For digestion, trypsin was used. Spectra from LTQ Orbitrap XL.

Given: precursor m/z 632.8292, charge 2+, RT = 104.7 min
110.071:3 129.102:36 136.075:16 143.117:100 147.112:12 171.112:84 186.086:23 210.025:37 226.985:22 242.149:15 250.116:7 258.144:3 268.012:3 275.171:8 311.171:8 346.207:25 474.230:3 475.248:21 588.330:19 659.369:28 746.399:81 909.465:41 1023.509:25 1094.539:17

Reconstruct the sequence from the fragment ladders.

The precursor's neutral mass is 1263.644 Da, given m/z 632.8292 and charge 2+.

From the C-terminus, the y series, with water plus one proton (19.018) as its origin:
y1 147.112: +128.094 = K
y2 275.171: +128.059 = Q
y3 346.207: +71.036 = A
y4 475.248: +129.041 = E
y5 588.330: +113.082 = L/I
y6 659.369: +71.039 = A
y7 746.399: +87.030 = S
y8 909.465: +163.066 = Y
y9 1023.509: +114.044 = N
y10 1094.539: +71.030 = A
MH+ - last y ion: 170.11 = tentatively A + V, or G + L/I, order unknown

From the N-terminus, the b series, with one proton (1.007) as its origin:
b2 171.112: +170.105 = tentatively A + V, or G + L/I, order unknown
b3 242.149: +71.037 = A

Putting the steps together: [gap 170.105]ANYSALEAQK. This is not a full sequence. L is written for L/I.

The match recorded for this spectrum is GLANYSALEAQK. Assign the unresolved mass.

170.105: GL, 170.106 by calculation
Calculated mass 1263.646 Da; observed 1263.644 Da.

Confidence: 99%
Ions assigned: 147.112 is y1, 275.171 is y2, 346.207 is y3, 475.248 is y4, 588.330 is y5, 659.369 is y6, 746.399 is y7, 909.465 is y8, 1023.509 is y9, 1094.539 is y10, 171.112 is b2, 242.149 is b3, 129.102 is y1-18, 258.144 is y2-17, 143.117 is a2, 186.086 is internal AN, 136.075 is imm. Y